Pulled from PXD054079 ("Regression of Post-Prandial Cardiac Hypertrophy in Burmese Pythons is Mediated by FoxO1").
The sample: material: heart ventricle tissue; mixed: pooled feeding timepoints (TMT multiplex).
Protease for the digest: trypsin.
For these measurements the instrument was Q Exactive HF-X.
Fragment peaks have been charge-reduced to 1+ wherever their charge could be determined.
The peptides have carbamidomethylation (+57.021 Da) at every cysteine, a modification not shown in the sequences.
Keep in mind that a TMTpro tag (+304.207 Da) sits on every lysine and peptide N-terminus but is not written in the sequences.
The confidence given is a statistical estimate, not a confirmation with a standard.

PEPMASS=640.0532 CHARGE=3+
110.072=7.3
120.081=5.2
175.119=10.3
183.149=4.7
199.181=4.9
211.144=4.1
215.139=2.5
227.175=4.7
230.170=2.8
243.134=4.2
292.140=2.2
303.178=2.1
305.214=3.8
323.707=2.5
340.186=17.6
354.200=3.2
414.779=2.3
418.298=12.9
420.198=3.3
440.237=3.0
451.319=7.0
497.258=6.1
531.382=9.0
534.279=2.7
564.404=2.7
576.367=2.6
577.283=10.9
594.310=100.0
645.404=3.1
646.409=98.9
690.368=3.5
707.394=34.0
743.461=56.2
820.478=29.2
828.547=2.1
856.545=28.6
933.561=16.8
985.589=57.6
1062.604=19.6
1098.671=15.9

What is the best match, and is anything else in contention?
LLDPLELIIPGHQR, probability 99%

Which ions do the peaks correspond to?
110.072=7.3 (imm(H))
120.081=5.2 (n/a)
175.119=10.3 (y1)
183.149=4.7 (internal-PL-CO)
199.181=4.9 (internal-LI-CO)
211.144=4.1 (internal-PL)
215.139=2.5 (internal-LE-CO)
227.175=4.7 (internal-LI)
230.170=2.8 (n/a)
243.134=4.2 (internal-LE)
292.140=2.2 (internal-PGH)
303.178=2.1 (y2)
305.214=3.8 (intact tag)
323.707=2.5 (n/a)
340.186=17.6 (internal-PLE)
354.200=3.2 (y6^2)
414.779=2.3 (n/a)
418.298=12.9 (b1)
420.198=3.3 (internal-PGHQ)
440.237=3.0 (y3)
451.319=7.0 (n/a)
497.258=6.1 (y4)
531.382=9.0 (b2)
534.279=2.7 (n/a)
564.404=2.7 (n/a)
576.367=2.6 (n/a)
577.283=10.9 (y5-NH3)
594.310=100.0 (y5)
645.404=3.1 (n/a)
646.409=98.9 (b3)
690.368=3.5 (y6-NH3)
707.394=34.0 (y6)
743.461=56.2 (b4)
820.478=29.2 (y7)
828.547=2.1 (a5)
856.545=28.6 (b5)
933.561=16.8 (y8)
985.589=57.6 (b6)
1062.604=19.6 (y9)
1098.671=15.9 (b7)

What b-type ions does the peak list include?
b1, b2, b3, b4, b5, b6 and b7.

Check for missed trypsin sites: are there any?
None.

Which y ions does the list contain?
y1, y2, y3, y4, y5, y6, y7, y8 and y9.